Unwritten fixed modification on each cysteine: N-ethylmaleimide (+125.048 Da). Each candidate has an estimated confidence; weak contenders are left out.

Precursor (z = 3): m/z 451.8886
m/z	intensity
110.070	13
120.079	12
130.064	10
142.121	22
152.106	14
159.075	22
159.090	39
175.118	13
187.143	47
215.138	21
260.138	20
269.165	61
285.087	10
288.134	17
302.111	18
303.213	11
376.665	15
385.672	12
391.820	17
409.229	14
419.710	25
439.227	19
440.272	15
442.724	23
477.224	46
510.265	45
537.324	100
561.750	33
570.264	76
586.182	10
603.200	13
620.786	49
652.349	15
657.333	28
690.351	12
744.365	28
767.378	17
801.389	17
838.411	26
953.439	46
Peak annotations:
y2+ +RK: 303.213
y3+ +H: 440.272
y4+ +P: 537.324
y4++: 269.165
y5+ +D: 652.349
y6+ +D: 767.378
y7+ +A: 838.411
y7++: 419.710
y8+ +D: 953.439
y8++: 477.224
y9++ +W: 570.264
y10++ +T: 620.786
b2+ +LT: 215.138
y9-NH3++: 561.750
a2+: 187.143
int TW-CO: 260.138
int TW: 288.134
int WD: 302.111
imm. H: 110.070
imm. W: 159.090
Rank 1: LTWDADDPHRK
Assignment confidence: very high
Modified residues: none
Error: -2.5 ppm
Bond coverage: 9 of 10

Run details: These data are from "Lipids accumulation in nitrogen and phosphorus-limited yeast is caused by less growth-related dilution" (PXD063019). Organisms in this study: Yarrowia lipolytica and Rhodotorula toruloides. Conditions of this sample: strain: IFO0880; material: cells; method: label-free data-dependent acquisition, Orbitrap Fusion Lumos. Proteins were subjected to digestion with trypsin. The peptide ions were fragmented by HCD.